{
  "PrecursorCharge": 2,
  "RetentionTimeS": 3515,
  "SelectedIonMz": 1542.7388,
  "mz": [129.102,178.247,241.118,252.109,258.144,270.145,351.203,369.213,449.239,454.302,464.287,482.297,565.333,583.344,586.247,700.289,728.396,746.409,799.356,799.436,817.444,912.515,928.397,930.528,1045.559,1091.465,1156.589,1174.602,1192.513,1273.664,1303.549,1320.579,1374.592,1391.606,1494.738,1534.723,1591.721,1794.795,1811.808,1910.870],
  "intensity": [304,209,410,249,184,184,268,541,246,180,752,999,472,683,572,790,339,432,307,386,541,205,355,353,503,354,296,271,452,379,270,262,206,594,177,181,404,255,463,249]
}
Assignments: y12 (1174.602) | y13 (1273.664) | b11 (1320.579) | b12 (1391.606) | b16 (1811.808) | b17 (1910.870) | y12-18 (1156.589) | b6-17 (700.289) | b11-17 (1303.549) | b12-17 (1374.592) | b16-17 (1794.795) | int. ASV (258.144)
Proposed peptide: EDENKTM[Oxidation]DEVLASVPHVAVTEGGISIDGR, toss-up, 60%; or another sequence or form, toss-up, 40%
Measured neutral mass: 3083.463 Da

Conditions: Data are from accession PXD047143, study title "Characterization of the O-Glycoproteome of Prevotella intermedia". Sample source (organism): Prevotella intermedia ATCC 25611 = DSM 20706. Sample details: strain: ATCC 25611. Digestion of the proteins employed trypsin. Note that the instrument was Orbitrap Fusion Lumos.